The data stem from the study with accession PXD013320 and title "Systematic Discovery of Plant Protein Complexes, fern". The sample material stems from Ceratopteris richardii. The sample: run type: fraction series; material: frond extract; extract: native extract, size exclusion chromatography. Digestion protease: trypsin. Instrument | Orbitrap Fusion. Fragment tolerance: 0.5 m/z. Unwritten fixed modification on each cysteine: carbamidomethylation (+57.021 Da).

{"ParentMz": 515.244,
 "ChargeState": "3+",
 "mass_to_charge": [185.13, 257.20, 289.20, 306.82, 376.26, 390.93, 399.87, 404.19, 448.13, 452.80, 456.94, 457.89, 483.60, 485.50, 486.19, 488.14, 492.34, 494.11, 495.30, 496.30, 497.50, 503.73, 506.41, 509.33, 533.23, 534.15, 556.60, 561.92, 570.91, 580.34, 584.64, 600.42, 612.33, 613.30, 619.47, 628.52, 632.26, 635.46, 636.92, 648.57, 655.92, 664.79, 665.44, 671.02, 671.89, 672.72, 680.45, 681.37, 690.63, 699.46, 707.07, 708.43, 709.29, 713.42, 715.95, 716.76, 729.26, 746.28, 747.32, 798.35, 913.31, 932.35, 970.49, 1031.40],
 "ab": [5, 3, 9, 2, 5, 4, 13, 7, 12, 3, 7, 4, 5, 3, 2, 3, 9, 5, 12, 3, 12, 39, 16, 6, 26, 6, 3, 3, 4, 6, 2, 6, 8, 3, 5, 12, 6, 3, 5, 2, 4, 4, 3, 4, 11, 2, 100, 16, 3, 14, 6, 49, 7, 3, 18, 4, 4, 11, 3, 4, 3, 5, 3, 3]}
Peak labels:
* 289.20 = y2
* 404.19 = y3
* 533.23 = y4
* 632.26 = y5
* 746.28 = y6
* 580.34 = y9++
* 636.92 = y10++
* 680.45 = y11++
* 715.95 = y12++
* 185.13 = b2
* 798.35 = b7
* 399.87 = b7++
* 506.41 = b9++
* 570.91 = b10++
* 628.52 = b11++
* 497.50 = b9-H2O++
* 534.15 = y4 M+1
* 747.32 = y6 M+1
Peptide: LASIHM[Oxidation]ENVEDNR (0.99)
Modifications: oxidation on M6
Formula: C62H102N20O24S
Matched intensity: 46%
Bond coverage: 9 of 12
Species: Ceratopteris richardii